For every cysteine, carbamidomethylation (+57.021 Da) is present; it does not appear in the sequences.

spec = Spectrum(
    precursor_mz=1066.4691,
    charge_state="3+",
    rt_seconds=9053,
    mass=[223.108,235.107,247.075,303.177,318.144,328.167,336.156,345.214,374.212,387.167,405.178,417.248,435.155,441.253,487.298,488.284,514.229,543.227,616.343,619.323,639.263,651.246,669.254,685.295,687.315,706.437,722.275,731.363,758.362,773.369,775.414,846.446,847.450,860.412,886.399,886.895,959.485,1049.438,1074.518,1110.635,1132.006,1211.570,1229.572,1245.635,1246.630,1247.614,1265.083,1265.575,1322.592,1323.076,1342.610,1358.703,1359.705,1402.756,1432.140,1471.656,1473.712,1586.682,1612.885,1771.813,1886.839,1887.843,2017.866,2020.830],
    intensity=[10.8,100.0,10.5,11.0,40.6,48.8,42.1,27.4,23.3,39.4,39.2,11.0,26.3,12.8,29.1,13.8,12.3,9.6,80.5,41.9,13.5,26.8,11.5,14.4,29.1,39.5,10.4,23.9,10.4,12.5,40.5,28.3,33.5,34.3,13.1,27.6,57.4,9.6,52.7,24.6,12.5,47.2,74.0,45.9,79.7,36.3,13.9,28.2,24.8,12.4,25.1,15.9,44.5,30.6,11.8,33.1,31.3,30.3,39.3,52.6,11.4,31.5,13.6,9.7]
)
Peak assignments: 235.107 -> b2 | 247.075 -> int(MD) | 303.177 -> y2 | 318.144 -> b3-H2O | 336.156 -> b3 | 374.212 -> y3 | 405.178 -> b4-H2O | 435.155 -> int(TSMD) | 441.253 -> int(PVMI) | 487.298 -> y4 | 616.343 -> y5 | 651.246 -> b6-H2O | 669.254 -> b6 | 722.275 -> b7-H2O | 731.363 -> y6 | 860.412 -> y7 | 886.399 -> y15²⁺ | 886.895 -> y15²⁺ isotope | 959.485 -> y8 | 1049.438 -> b10-H2O | 1074.518 -> y9 | 1211.570 -> y10 | 1229.572 -> y21²⁺ | 1265.083 -> y22²⁺ | 1265.575 -> y22²⁺ isotope | 1322.592 -> y23²⁺ | 1342.610 -> y11 | 1471.656 -> y12 | 1586.682 -> y13 | 1771.813 -> y15 | 1886.839 -> y16 | 2017.866 -> y17
Assignment: SFTSMDAPVMIMN(deam)GKDEMHDVEDELAQR
How sure: 0.95
Mods: deamidation on N13; Chemical formula: C132H209N35O49S4; Calculated monoisotopic mass: 3196.3821 Da; Explained intensity: 55%; Bonds covered: 20 of 27; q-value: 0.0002; Source protein: Gamma-adducin (Add3, Q9QYB5); Protein positions: 618-645; Taxon: Mus musculus; Residues the ladder does not order: S1-F2, S4-M5, P8-I11, G14-K15, Q27-R28

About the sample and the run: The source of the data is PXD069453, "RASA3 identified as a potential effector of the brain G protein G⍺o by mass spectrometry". Source organism: Mus musculus. The sample: material: whole brain lysate immunoprecipitate; treatment: control IgG IP; extract: gel plug in-gel tryptic digest. Proteolysis: trypsin. Note that the instrument was Q Exactive Plus.